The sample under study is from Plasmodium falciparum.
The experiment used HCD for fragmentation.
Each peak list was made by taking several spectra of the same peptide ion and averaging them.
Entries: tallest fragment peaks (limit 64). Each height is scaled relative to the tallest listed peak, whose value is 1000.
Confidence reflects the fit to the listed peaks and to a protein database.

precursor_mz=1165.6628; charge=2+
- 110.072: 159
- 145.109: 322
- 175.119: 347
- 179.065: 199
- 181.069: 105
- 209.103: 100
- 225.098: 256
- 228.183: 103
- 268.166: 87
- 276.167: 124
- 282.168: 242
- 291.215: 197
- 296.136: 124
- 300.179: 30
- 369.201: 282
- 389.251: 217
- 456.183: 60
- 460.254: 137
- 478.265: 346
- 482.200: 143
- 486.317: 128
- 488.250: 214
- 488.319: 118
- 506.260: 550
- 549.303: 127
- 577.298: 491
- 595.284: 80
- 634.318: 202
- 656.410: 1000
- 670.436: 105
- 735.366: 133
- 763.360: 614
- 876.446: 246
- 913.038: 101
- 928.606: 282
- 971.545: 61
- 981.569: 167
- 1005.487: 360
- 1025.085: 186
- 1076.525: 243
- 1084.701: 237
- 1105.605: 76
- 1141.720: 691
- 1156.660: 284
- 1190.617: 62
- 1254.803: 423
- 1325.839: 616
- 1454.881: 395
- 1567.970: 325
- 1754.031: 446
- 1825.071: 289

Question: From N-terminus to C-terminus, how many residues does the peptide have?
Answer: A total of 20 residues.

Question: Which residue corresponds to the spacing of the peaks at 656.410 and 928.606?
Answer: Measured gap 272.196 versus residue mass 272.197: a match to lysine (K) with an iTRAQ 4-plex tag.

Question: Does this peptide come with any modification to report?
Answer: Yes, the peptide has an iTRAQ 4-plex tag on the N-terminus and an iTRAQ 4-plex tag on K14.

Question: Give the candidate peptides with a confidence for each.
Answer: (+144.10)-HSHAGELEALGGVK(+144.10)PAVLTR (99%)

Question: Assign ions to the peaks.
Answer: 110.072 is Imm-H, 145.109 is intact tag, 175.119 is y1, 209.103 is HA internal, 225.098 is SH internal, 268.166 is PAV internal, 276.167 is y2, 282.168 is b1, 296.136 is SHA internal, 369.201 is b2, 389.251 is y3, 478.265 is a3, 486.317 is GGVK(+144.10) internal, 488.250 is b3-H2O, 488.319 is y4, 506.260 is b3, 549.303 is a4, 577.298 is b4, 634.318 is b5, 656.410 is y6, 735.366 is a6, 763.360 is b6, 876.446 is b7, 913.038 is y17++, 928.606 is y7, 971.545 is b17++, 981.569 is y18++, 1005.487 is b8, 1025.085 is y19++, 1076.525 is b9, 1084.701 is y9, 1141.720 is y10, 1156.660 is parent-H2O++, 1254.803 is y11, 1325.839 is y12, 1454.881 is y13, 1567.970 is y14, 1754.031 is y16, 1825.071 is y17

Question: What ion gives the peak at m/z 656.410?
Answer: The identity of the m/z 656.410 peak is y6: the last 6 residues (PAVLTR), charge 1+.

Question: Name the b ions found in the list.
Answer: b1, b2, b3, b4, b5, b6, b7, b8, b9 and b17.

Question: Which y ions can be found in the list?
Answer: y1, y2, y3, y4, y6, y7, y9, y10, y11, y12, y13, y14, y16, y17, y18 and y19.